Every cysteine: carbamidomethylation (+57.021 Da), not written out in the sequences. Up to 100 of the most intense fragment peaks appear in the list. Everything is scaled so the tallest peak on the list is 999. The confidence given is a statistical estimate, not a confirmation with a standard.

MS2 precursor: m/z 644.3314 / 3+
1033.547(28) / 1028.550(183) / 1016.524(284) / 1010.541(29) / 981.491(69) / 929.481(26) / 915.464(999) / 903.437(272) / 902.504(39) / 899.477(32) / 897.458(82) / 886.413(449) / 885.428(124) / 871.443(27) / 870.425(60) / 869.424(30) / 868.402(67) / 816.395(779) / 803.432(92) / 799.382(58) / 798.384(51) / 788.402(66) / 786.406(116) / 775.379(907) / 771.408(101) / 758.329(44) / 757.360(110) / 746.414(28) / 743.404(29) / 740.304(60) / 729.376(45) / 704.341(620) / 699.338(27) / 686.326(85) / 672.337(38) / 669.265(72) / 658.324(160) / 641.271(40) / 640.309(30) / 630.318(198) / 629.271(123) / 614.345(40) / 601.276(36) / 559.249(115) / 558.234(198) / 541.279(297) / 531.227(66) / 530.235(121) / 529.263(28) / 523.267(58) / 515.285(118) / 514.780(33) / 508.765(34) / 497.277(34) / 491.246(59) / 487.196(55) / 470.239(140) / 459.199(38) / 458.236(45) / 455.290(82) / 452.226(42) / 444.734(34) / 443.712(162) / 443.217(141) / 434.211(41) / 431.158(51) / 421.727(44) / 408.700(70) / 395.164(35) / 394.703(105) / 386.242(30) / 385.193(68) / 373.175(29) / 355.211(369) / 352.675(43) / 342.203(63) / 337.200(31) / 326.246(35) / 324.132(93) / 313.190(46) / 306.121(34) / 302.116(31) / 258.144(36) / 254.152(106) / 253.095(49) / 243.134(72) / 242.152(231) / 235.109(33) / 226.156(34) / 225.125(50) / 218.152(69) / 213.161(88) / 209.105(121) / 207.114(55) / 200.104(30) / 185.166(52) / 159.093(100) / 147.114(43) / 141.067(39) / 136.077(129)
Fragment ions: y(1) 147.11; y(2) 218.15; y(3) 355.21; y(4) 470.24; y(5) 541.28; y(6) 704.34; y(6)²⁺ 352.68; y(7) 775.38; y(8) 903.44; y(8)²⁺ 452.23; y(9) 1016.52; y(9)²⁺ 508.77; b(3) 258.14; b(4) 386.24; b(5) 515.29; b(6) 630.32; b(7) 816.40; b(7)²⁺ 408.70; b(8) 915.46; b(8)²⁺ 458.24; b(9) 1028.55; b(9)²⁺ 514.78; y(3)-H2O 337.20; y(5)-H2O 523.27; y(6)-H2O 686.33; y(8)-H2O 885.43; y(8)-NH3 886.41; y(8)-H2O²⁺ 443.22; y(8)-NH3²⁺ 443.71; b(5)-H2O 497.28; b(7)-H2O 798.38; b(8)-H2O 897.46; b(9)-H2O 1010.54; a(7) 788.40; internal VL-CO 185.17; internal QA 200.10; internal AY-CO 207.11; internal HA 209.11; internal VL 213.16; internal AY 235.11; internal LQ 242.15; internal DH 253.10; internal DW 302.12; internal LQA 313.19; internal ADH 324.13; internal KED 373.18; internal EDW 431.16; internal YADH 487.20; immonium Y 136.08; immonium W 159.09
Suggested sequence: SGLKEDWVLQAYADHAK (0.99)
Mods: none
Cleavages seen: 14 of 16
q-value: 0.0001
Precursor neutral mass: 1929.972 Da
Residues the ladder does not order: S1-L3

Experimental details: Species in the dataset: Ixodes scapularis and Oryctolagus cuniculus. Experimental condition: extract: urea protein extract, trypsin digest. Proteins were cut into peptides with trypsin. Analysis was carried out on Q Exactive HF.